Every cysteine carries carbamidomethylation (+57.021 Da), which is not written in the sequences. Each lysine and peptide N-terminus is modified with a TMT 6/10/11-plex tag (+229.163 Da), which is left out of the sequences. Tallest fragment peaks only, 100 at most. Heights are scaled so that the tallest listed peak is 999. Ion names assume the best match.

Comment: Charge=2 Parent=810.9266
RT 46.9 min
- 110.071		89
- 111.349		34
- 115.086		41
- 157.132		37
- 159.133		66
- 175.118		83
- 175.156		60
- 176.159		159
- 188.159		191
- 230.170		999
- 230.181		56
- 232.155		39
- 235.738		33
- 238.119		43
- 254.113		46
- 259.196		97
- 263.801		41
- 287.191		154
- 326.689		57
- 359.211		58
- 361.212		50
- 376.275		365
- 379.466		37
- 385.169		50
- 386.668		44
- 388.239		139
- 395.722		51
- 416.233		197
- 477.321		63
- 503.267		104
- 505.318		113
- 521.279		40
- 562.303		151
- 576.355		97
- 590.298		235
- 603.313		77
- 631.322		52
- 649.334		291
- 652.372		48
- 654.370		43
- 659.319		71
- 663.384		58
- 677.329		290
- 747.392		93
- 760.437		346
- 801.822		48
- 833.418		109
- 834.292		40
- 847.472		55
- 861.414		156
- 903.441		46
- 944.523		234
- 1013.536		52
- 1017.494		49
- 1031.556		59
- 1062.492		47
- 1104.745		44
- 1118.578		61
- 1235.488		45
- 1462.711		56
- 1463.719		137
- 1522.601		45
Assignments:
- 376.275: y1
- 505.318: y2
- 576.355: y3
- 663.384: y4
- 760.437: y5
- 847.472: y6
- 944.523: y7
- 1031.556: y8
- 1118.578: y9
- 603.313: y10²⁺
- 287.191: b1
- 416.233: b2
- 503.267: b3
- 590.298: b4
- 677.329: b5
- 861.414: b7
- 1013.536: y8-H2O
- 659.319: b5-H2O
- 259.196: a1
- 388.239: a2
- 562.303: a4
- 649.334: a5
- 833.418: a7
- 385.169: internal PSAE
- 230.170: tag ion
ID: GESSSPSPSAEK
Reliability: near certain, 99%
Modified residues: only the fixed ones
Elemental formula: C62[13C]8H115N15[15N]2O26
Calculated monoisotopic mass: 1619.8408 Da
Share of listed intensity explained: 67%
Bonds covered: 11 of 11
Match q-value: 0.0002
From protein: Protein ITPRID2 (ITPRID2, P28290)
Position in protein: 312-323
Measured neutral mass: 1619.839 Da
Order not shown by the fragments: none

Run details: The biological material was derived from Homo sapiens. Recorded for this sample: strain: KKU-213; material: biliary tract cancer cells; extract: whole proteome. The proteins underwent trypsin digestion. MS/MS acquired on Q Exactive.